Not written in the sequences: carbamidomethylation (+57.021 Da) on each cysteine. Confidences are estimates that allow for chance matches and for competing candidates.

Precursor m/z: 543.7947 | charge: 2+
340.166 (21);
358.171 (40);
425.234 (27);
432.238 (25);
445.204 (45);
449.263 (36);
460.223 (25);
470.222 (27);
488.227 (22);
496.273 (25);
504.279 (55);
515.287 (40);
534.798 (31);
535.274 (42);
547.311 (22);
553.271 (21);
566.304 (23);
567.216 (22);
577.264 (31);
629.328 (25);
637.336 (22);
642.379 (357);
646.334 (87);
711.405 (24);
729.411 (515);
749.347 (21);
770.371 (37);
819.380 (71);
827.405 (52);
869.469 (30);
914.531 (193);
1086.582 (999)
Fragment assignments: 432.238 y4 | 642.379 y6 | 729.411 y7 | 914.531 y9 | 515.287 y10 2+ | 358.171 b4 | 445.204 b5 | 770.371 b8 | 827.405 b9 | 711.405 y7-H2O | 449.263 y9-NH3 2+ | 340.166 b4-H2O | 637.336 b7-H2O | 534.798 p-H2O 2+ | 535.274 p-NH3 2+ | 1086.582 p | 496.273 PLDGL internal
Best hit: GDGKSPLDGLK - firm
Mods: none; Elemental formula: C46H79N13O17; Precursor mass error: +2.9 ppm; Matched intensity: 83%; Precursor neutral mass: 1085.575 Da; Order not fixed by the main ion series: G3-K4, P6-L7, L10-K11

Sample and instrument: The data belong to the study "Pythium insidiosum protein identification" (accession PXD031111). The sample analysed here came from Pythium sp. PV So7. Cell-free culture filtrate from Sabouraud dextrose broth cultures (7 days), concentrated, separated by SDS-PAGE, gel lanes cut and in-gel trypsin digested; nano-LC C18 (45 min gradient), micrOTOF-Q II data-dependent MS/MS; Mascot search against the Pi-S genome. Sample conditions: strain: Pi-S; material: cell-free culture filtrate; medium: Sabouraud dextrose broth; time: 7 days; treatment: 25 °C (ambient temperature). Protease for the digest: trypsin. The spectra were recorded on Bruker Daltonics micrOTOF series.